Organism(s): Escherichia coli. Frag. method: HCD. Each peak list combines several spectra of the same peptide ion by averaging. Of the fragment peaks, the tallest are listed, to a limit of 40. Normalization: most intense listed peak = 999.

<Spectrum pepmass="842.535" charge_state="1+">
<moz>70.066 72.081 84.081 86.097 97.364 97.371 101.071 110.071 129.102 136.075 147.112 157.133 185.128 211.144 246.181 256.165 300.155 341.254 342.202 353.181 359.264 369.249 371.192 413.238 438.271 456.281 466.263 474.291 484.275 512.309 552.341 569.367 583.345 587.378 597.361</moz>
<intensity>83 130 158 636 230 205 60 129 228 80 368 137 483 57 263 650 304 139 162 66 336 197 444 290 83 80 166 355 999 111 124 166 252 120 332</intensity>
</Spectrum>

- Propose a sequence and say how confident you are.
  LAALDLVK
Probability: 99%

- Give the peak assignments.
  484.275  b5
256.165  b3
86.097  immonium L/I
185.128  b2
371.192  int(AALD)
147.112  y1
474.291  y4
359.264  y3
597.361  b6
300.155  int(ALD)
413.238  int(ALDL)
246.181  y2
129.102  y1-H2O
369.249  b4
466.263  b5-H2O
569.367  y5-H2O
342.202  int(LDL)
84.081  immonium K-NH3
341.254  y3-H2O
157.133  a2
72.081  immonium V
587.378  y5
456.281  y4-H2O

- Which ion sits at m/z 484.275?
  m/z 484.275 = b5; the first 5 residues (LAALD), charge 1+.

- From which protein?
  L-cystine-binding protein TcyJ (tcyJ, P0AEM9), residues 199 to 206.

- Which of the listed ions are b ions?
  b2, b3, b4, b5 and b6.